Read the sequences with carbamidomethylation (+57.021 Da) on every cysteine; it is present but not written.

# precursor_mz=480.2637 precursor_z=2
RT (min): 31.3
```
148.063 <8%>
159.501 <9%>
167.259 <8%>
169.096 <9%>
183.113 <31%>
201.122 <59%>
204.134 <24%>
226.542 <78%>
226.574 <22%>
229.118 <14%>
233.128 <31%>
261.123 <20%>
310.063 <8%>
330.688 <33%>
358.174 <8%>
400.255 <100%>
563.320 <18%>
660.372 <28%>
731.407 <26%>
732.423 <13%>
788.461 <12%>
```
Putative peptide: EVAPYPVGK
Assignment confidence: 99%
Molecular formula: C45H70N10O13; Matched intensity: 66%; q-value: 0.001; Protein: Carbohydrate ABC transporter substrate-binding protein, CUT1 family (Ferpe_1016, H9UC82); Species: Fervidobacterium pennivorans; Termini: one end was not made by the enzyme; Order taken from the database: E1-V2, P6-V7, G8-K9
Assigned peaks:
204.134: y2
400.255: y4
563.320: y5
660.372: y6
330.688: y6++
731.407: y7
229.118: b2
201.122: a2
169.096: internal AP
233.128: internal PY-CO
261.123: internal PY
358.174: internal PYP

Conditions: The sample originates from Fervidobacterium pennivorans DSM 9078. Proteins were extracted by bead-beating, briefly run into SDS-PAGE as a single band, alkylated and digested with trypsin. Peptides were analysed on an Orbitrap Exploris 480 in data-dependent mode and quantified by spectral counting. The sample: strain: DSM 9078; genome: CP003260. The peptides result from digestion with trypsin. The instrument in this experiment was Orbitrap Exploris 480.